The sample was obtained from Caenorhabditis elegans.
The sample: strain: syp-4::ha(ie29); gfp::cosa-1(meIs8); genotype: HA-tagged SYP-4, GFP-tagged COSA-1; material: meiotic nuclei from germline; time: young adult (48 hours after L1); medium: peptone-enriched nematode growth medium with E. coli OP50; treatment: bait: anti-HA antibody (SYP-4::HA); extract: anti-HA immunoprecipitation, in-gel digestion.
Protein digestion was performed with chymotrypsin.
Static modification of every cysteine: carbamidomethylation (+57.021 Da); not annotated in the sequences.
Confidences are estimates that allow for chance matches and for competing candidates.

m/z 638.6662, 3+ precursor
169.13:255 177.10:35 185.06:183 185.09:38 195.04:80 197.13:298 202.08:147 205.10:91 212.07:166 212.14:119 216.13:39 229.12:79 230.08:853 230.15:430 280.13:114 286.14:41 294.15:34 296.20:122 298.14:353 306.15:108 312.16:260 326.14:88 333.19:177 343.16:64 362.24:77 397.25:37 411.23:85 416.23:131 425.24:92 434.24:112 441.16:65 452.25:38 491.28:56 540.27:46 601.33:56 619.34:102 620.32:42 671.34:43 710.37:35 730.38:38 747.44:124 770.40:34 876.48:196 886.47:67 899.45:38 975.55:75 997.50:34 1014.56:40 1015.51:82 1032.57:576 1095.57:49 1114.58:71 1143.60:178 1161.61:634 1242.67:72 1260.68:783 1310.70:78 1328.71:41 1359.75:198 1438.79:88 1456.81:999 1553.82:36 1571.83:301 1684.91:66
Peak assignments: y3 +SKK = 362.24, y4 +E = 491.28, y5 +Q = 619.34, y6 +K = 747.44, y7 +E = 876.48, y8 +V = 975.55, y9 +G = 1032.57, y10 +E = 1161.61, y11 +V = 1260.68, y12 +V = 1359.75, y13 +P = 1456.81, y14 +D = 1571.83, y15 +I = 1684.91, b2 +DN = 230.08, b3 +I = 343.16, y5-H2O = 601.33, y9-H2O = 1014.56, y10-H2O = 1143.60, y11-H2O = 1242.67, y13-H2O = 1438.79, y14-H2O = 1553.82, b2-H2O = 212.07, b3-NH3 = 326.14, b4-NH3 = 441.16, a2 = 202.08, PV-CO internal = 169.13, PV internal = 197.13, SK internal = 216.13, ID internal = 229.12, VEG internal = 286.14, PVV internal = 296.20, DPV internal = 312.16, DPVV internal = 411.23, IDPV internal = 425.24
Suggested sequence: DNIDPVVEGVEKQESKK, probability 0.99
PTMs: none; Molecular formula: C81H136N22O31; Error: +1.3 ppm; Share of listed intensity explained: 72%; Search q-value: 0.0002; From protein: F-ATPase gamma subunit (CELE_Y69A2AR.18, Q95XJ0); Position in protein: 78-94